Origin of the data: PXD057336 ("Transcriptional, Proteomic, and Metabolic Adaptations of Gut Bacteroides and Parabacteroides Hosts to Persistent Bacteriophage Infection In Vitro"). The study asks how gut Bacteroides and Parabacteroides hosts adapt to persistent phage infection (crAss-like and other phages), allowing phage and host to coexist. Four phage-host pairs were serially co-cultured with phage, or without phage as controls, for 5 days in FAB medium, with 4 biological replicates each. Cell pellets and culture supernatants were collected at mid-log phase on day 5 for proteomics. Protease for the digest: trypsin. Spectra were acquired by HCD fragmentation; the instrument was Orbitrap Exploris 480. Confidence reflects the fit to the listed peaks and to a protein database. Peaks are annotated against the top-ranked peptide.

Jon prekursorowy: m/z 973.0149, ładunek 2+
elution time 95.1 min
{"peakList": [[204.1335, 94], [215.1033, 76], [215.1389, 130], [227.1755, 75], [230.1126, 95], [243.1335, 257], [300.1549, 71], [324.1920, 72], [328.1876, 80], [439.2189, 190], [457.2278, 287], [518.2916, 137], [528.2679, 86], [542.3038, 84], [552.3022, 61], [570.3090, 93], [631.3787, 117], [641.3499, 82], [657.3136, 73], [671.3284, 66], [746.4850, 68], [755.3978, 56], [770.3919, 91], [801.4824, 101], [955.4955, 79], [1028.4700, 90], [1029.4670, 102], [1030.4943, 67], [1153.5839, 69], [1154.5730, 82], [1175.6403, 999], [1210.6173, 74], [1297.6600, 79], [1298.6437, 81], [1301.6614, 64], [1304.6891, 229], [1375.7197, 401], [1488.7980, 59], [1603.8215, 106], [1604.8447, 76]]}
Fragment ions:
204.1335: y2+ +GK
518.2916: y5+ +TNV
631.3787: y6+ +I
801.4824: y8+ +GI
1175.6403: y11+ +PNY
1304.6891: y12+ +E
1375.7197: y13+ +A
1488.7980: y14+ +I
1603.8215: y15+ +D
243.1335: b2+ +EL
457.2278: b4+ +VD
570.3090: b5+ +I
641.3499: b6+ +A
770.3919: b7+ +E
324.1920: b3-H2O+
439.2189: b4-H2O+
552.3022: b5-H2O+
215.1389: a2+
215.1033: int(VD)
227.1755: int(II)
300.1549: int(DIA)
328.1876: int(LVD)
Rank 1: ELVDIAEPNYGIITNVGK, 0.99
Monoisotopic mass: 1944.0204 Da; Explained intensity: 73%; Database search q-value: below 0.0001; Residues the ladder does not order: E1-L2, P8-Y10, G11-I12, T14-V16, G17-K18